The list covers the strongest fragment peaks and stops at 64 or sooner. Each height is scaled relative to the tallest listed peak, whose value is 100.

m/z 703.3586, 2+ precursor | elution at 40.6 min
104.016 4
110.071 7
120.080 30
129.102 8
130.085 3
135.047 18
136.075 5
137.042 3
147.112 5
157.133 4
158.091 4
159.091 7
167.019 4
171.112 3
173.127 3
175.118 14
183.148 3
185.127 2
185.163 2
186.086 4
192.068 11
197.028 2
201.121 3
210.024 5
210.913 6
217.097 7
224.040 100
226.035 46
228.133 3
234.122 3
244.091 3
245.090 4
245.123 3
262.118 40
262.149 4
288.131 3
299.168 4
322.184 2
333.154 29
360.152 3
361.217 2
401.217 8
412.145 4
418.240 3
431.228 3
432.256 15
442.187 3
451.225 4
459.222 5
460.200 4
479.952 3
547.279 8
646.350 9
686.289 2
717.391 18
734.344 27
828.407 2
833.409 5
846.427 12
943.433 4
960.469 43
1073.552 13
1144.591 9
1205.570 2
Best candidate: FNAINEAVDAVSR
Estimated probability: 99%
Molecular formula: C60H96N18O21
Theoretical neutral mass: 1404.6997 Da
Mass error: +2.1 ppm
Intensity explained: 45%
Bond coverage: 11 of 12
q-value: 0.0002
Interpreted peaks: {"immonium F": 120.080, "internal AI-CO": 157.133, "y_1-NH3": 158.091, "internal AV": 171.112, "y_1": 175.118, "internal AI": 185.127, "internal NA": 186.086, "internal IN": 228.133, "a_2": 234.122, "internal NE": 244.091, "b_2-NH3": 245.090, "y_2-NH3": 245.123, "b_2": 262.118, "y_2": 262.149, "internal NAI": 299.168, "b_3": 333.154, "y_3": 361.217, "y_4": 432.256, "y_5": 547.279, "y_6": 646.350, "y_7": 717.391, "y_8": 846.427, "y_9": 960.469, "y_10": 1073.552, "y_11": 1144.591}

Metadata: The sample was digested using trypsin. Acquisition was done on Q Exactive HF.